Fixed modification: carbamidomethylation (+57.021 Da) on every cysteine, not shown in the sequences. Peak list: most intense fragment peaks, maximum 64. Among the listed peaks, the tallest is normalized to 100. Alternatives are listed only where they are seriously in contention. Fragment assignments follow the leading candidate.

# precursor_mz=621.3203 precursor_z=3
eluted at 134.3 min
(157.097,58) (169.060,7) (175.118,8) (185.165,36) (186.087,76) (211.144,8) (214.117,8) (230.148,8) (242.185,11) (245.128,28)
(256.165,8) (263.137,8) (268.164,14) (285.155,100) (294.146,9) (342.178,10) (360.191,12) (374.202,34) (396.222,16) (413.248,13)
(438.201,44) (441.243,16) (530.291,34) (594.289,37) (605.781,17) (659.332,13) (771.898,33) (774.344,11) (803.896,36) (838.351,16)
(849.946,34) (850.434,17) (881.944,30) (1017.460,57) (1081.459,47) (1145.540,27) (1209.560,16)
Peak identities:
* 157.10 = b2+
* 214.12 = int. GVG
* 230.15 = y2-CH4SO+
* 256.17 = b3+
* 285.16 = int. VGQ
* 294.15 = y2+
* 342.18 = int. GVGQ
* 374.20 = y4-CH4SO+
* 413.25 = a5+
* 438.20 = y4+
* 441.24 = b5+
* 530.29 = y6-CH4SO+
* 594.29 = y6+
* 659.33 = y7-CH4SO+
* 771.90 = y15-CH4SO++
* 803.90 = y15++
* 838.35 = y8+
* 849.95 = y17-CH4SO++
* 881.94 = y17++
* 1017.46 = y10-CH4SO+
* 1081.46 = y10+
* 1209.56 = y11+
Best candidate: VGVGQVIKGWDEGVGSM[Oxidation]K - 99%
Modifications: oxidation on M17
Theoretical neutral mass: 1860.9404 Da
Bond coverage: 10 of 17
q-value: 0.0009
Neutral mass: 1860.939 Da
Residues the ladder does not order: G4-Q5, V6-I7, G9-W10, D11-E12, G13-V14, G15-S16, M17-K18

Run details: Conditions of this sample: organism: Trichodesmium; material: colonies of mixed morphology; setting: open ocean surface, subtropical Atlantic; extract: SDS protein extract, tryptic digest. Proteolysis: trypsin. Run on Q Exactive HF.